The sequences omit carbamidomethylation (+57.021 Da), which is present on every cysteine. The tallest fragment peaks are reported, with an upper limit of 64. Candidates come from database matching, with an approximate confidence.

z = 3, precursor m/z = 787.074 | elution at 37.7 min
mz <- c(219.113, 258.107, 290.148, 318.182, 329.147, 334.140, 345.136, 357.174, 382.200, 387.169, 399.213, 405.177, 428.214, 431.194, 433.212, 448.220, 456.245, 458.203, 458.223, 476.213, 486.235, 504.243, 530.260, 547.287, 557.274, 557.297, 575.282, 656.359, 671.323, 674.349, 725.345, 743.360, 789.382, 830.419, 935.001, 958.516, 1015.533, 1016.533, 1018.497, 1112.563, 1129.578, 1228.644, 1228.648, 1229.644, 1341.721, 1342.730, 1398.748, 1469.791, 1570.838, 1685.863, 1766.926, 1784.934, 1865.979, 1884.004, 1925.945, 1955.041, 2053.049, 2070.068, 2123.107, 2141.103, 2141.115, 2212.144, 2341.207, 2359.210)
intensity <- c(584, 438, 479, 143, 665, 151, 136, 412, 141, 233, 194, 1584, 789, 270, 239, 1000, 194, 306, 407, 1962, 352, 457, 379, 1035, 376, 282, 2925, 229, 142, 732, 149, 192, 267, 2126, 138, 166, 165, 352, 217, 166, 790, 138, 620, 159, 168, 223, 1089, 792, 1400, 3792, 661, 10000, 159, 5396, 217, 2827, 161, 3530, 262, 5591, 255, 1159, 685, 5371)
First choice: FAADAVVDTAGIVNGKPGEIVCR
P(correct): 99%
Formula: C102H167N29O33S
Matched intensity: 89%
Protein match: TonB-dependent outer membrane receptor ChvT (chvT, A0A0H3CCA6)
Protein positions: 538-560
Taxon: Caulobacter vibrioides
Measured neutral mass: 2358.200 Da
Fragment ions:
* 219.113 = b(2)
* 258.107 = internal AAD
* 290.148 = b(3)
* 329.147 = internal AADA
* 387.169 = b(4)-H2O
* 405.177 = b(4)
* 448.220 = a(5)
* 458.203 = b(5)-H2O
* 476.213 = b(5)
* 547.287 = a(6)
* 557.274 = b(6)-H2O
* 575.282 = b(6)
* 674.349 = b(7)
* 789.382 = b(8)
* 830.419 = y(7)
* 958.516 = y(8)
* 1015.533 = y(9)
* 1129.578 = y(10)
* 1228.648 = y(11)
* 1229.644 = y(11) iso1
* 1341.721 = y(12)
* 1342.730 = y(12) iso1
* 1398.748 = y(13)
* 1469.791 = y(14)
* 1570.838 = y(15)
* 1685.863 = y(16)
* 1766.926 = y(17)-H2O
* 1784.934 = y(17)
* 1865.979 = y(18)-H2O
* 1884.004 = y(18)
* 1955.041 = y(19)
* 2053.049 = y(20)-NH3
* 2070.068 = y(20)
* 2123.107 = y(21)-H2O
* 2141.103 = y(21)
* 2212.144 = y(22)
* 2359.210 = precursor

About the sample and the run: Sample source (organism): Caulobacter vibrioides NA1000. Recorded for this sample: strain: NA1000; material: whole cells. Digest: trypsin. MS instrument: timsTOF Pro.